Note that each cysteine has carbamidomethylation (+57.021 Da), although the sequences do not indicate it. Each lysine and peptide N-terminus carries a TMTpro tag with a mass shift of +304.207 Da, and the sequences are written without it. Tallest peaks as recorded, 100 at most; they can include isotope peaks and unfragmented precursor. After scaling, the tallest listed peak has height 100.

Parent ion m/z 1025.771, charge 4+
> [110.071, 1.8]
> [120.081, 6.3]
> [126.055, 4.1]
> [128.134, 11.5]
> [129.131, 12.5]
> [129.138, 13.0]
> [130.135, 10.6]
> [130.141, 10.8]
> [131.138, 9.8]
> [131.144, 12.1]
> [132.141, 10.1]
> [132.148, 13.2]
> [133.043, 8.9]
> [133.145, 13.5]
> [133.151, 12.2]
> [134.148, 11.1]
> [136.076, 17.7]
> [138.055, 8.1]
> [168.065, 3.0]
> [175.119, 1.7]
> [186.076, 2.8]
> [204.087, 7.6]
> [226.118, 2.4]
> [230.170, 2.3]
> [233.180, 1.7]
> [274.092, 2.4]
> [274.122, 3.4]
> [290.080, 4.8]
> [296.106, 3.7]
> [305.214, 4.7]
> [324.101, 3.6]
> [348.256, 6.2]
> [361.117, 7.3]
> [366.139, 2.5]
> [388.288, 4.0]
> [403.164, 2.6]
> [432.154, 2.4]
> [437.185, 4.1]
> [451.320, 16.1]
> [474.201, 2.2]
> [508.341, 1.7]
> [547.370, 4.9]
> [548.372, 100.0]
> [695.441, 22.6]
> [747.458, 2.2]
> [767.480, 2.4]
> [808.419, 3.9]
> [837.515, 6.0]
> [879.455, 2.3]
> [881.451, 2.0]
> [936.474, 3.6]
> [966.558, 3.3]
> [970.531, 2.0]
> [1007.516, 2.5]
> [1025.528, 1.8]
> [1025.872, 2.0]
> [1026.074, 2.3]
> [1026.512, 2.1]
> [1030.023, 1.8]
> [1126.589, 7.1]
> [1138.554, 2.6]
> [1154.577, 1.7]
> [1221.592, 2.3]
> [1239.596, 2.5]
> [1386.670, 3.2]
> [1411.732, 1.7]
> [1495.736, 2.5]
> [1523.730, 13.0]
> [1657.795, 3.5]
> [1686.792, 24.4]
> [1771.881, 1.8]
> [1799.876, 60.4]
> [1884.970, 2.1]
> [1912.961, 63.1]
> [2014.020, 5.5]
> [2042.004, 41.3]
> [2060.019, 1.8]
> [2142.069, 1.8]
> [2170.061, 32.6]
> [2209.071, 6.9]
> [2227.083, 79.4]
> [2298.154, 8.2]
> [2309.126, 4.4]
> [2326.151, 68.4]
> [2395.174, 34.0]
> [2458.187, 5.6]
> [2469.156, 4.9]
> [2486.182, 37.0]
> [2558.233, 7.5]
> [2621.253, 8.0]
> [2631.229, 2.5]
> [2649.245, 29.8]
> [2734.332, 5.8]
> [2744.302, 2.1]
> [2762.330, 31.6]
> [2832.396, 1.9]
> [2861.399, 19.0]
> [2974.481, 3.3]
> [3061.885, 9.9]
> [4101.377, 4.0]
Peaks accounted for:
| m/z | ion |
|---|---|
| 451.32 | y_1+ +K |
| 548.37 | y_2+ +P |
| 695.44 | y_3+ +F |
| 837.52 | y_5+ +AA |
| 966.56 | y_6+ +E |
| 1126.59 | y_7+ +C |
| 808.42 | b_4+ |
| 879.46 | b_5+ +A |
| 936.47 | b_6+ +G |
| 1007.52 | b_7+ +A |
| 1138.55 | b_8+ +M |
| 1239.60 | b_9+ +T |
| 1386.67 | b_10+ +F |
| 1523.73 | b_11+ +H |
| 1686.79 | b_12+ +Y |
| 1799.88 | b_13+ +I |
| 1912.96 | b_14+ +I |
| 2042.00 | b_15+ +E |
| 2170.06 | b_16+ +Q |
| 2227.08 | b_17+ +G |
| 2326.15 | b_18+ +V |
| 2486.18 | b_19+ +C |
| 2649.25 | b_20+ +Y |
| 2762.33 | b_21+ +L |
| 2861.40 | b_22+ +V |
| 2974.48 | b_23+ +L |
| 1221.59 | b_9-H2O+ |
| 2209.07 | b_17-H2O+ |
| 2309.13 | b_18-NH3+ |
| 1154.58 | b_18-H2O++ |
| 2469.16 | b_19-NH3+ |
| 2631.23 | b_20-H2O+ |
| 2744.30 | b_21-H2O+ |
| 1495.74 | a_11+ |
| 1771.88 | a_13+ |
| 1884.97 | a_14+ |
| 2014.02 | a_15+ |
| 2142.07 | a_16+ |
| 2298.15 | a_18+ |
| 2458.19 | a_19+ |
| 2621.25 | a_20+ |
| 2734.33 | a_21+ |
| 274.12 | LC internal |
| 290.08 | CE internal |
| 296.11 | CY-CO internal |
| 324.10 | CY internal |
| 361.12 | CEA internal |
| 403.16 | LCE internal |
| 432.15 | CEAA internal |
| 437.19 | CYL internal |
| 474.20 | LCEA internal |
| 110.07 | imm(H) |
| 120.08 | imm(F) |
| 133.04 | imm(C(cam)) |
| 136.08 | imm(Y) |
| 305.21 | tag ion |
| 128.13 | reporter ion |
| 129.13 | reporter ion |
| 129.14 | reporter ion |
| 130.14 | reporter ion |
| 130.14 | reporter ion |
| 131.14 | reporter ion |
| 131.14 | reporter ion |
| 132.14 | reporter ion |
| 132.15 | reporter ion |
| 133.15 | reporter ion |
| 133.15 | reporter ion |
| 134.15 | reporter ion |
Leading candidate: CTLEAGAMTFHYIIEQGVCYLVLCEAAFPK
Probability correct: 0.99
Bond coverage: 25 of 29 | Species: Rattus norvegicus | Precursor neutral mass: 4099.055 Da

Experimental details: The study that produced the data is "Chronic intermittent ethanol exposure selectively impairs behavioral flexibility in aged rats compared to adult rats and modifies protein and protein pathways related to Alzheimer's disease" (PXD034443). In terms of species, the sample is from Rattus norvegicus. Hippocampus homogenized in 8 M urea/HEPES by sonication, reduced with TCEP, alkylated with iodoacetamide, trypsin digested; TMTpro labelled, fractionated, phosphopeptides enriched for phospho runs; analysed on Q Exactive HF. Sample conditions: material: hippocampus; time: aged (70 weeks old at start); tmt mix: ethanol gavage and water gavage rats; fraction: 19. The protease here was trypsin. For these measurements the instrument was Q Exactive HF.